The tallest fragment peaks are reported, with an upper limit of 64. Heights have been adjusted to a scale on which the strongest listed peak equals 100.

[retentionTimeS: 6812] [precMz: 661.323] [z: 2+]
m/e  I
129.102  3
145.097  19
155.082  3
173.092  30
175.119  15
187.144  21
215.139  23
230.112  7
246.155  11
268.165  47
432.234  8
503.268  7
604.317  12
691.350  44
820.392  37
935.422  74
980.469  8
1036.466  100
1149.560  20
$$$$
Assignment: ATLTDESTAWAR
Confidence in the match: 99%
Chemical formula: C56H88N16O21 | Calculated monoisotopic mass: 1320.6310 Da | Intensity explained: 96% | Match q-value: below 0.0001 | Residues whose order the peaks leave open: A1-T2
Ion assignments: 145.097 a2; 155.082 b2-H2O; 173.092 b2; 175.119 y1; 187.144 int TL-CO; 215.139 int TL; 246.155 y2; 268.165 b3-H2O; 432.234 y3; 503.268 y4; 604.317 y5; 691.350 y6; 820.392 y7; 935.422 y8; 1036.466 y9; 1149.560 y10

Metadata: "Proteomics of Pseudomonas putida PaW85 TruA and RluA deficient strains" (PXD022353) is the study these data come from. Material from Pseudomonas putida KT2440 was analysed. Sample details: strain: PaW85 (KT2440 isogenic); material: whole cells; genotype: truA deletion; medium: M9 glucose + casamino acids; time: mid-log phase. Proteins were cut into peptides with trypsin. Instrument: LTQ Orbitrap XL.